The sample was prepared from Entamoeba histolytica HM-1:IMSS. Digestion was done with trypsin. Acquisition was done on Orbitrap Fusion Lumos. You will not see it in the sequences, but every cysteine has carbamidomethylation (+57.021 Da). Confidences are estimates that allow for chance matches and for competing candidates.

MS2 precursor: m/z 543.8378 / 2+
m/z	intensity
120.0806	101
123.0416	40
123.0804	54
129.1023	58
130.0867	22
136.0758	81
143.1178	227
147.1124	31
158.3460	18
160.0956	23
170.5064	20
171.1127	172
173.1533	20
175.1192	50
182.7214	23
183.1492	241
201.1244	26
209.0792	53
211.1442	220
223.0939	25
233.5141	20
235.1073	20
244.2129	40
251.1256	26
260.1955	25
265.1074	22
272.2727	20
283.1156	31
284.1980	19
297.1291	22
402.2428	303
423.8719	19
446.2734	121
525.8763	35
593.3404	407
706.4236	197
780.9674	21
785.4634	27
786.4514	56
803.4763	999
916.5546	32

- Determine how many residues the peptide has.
  It contains 10 residues.

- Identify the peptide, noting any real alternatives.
  GIIPLFSALR (confident)

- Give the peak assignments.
  y(7) (803.4763), y(5) (593.3404), y(7) 2+ (402.2428), int. IP-CO (183.1492), a(2) (143.1178), int. IP (211.1442), y(6) (706.4236), b(2) (171.1127), y(4) (446.2734), immonium F (120.0806), y(7)-NH3 (786.4514), y(1) (175.1192), y(8) (916.5546), y(7)-H2O (785.4634), int. FS (235.1073), b(3) (284.1980)

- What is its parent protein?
  Ankyrin, putative (EHI_004990, C4M093), residues 94 to 103.